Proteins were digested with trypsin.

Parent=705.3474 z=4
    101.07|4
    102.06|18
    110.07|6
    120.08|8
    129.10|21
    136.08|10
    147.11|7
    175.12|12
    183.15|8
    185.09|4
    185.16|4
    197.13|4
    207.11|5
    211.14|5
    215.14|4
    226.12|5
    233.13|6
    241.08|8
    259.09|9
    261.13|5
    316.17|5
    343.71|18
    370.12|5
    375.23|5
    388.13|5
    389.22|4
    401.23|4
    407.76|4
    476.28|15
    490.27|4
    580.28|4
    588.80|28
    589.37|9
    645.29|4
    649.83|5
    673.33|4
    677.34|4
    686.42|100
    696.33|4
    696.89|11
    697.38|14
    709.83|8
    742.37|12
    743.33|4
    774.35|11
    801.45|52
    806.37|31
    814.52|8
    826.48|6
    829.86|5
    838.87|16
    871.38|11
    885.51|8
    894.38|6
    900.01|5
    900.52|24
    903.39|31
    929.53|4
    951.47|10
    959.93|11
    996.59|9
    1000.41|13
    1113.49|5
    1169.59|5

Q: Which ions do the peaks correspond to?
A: 175.12 (y1 +R) | 375.23 (y3 +TV) | 476.28 (y4 +T) | 589.37 (y5 +L) | 686.42 (y6 +P) | 343.71 (y6^2+) | 801.45 (y7 +D) | 401.23 (y7^2+) | 900.52 (y8 +V) | 389.22 (b3 +KM[+15.9949]L) | 490.27 (b4 +T) | 806.37 (b8) | 709.83 (b13^2+) | 774.35 (b14^2+ +E) | 838.87 (b15^2+ +E) | 903.39 (b16^2+ +E) | 959.93 (b17^2+ +L) | 673.33 (b7-H2O) | 742.37 (b8-CH4SO) | 829.86 (b15-H2O^2+) | 894.38 (b16-H2O^2+) | 183.15 (internal-PL-CO) | 197.13 (internal-LT-H2O) | 211.14 (internal-PL) | 215.14 (internal-LT) | 233.13 (internal-M[+15.9949]L-CO) | 241.08 (internal-EE-H2O) | 259.09 (internal-EE) | 261.13 (internal-M[+15.9949]L) | 370.12 (internal-EEE-H2O) | 388.13 (internal-EEE) | 102.06 (imm(E))

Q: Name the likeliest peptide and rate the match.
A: KM[+15.9949]LTGSGDPKEEEEEELVDPLTTVR
ID confidence: very high, 99%

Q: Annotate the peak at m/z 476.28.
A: mz=476.28; ion=y4; description=the last 4 residues (TTVR), charge 1+

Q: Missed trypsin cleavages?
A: Uncut after K1 and K10; total 2.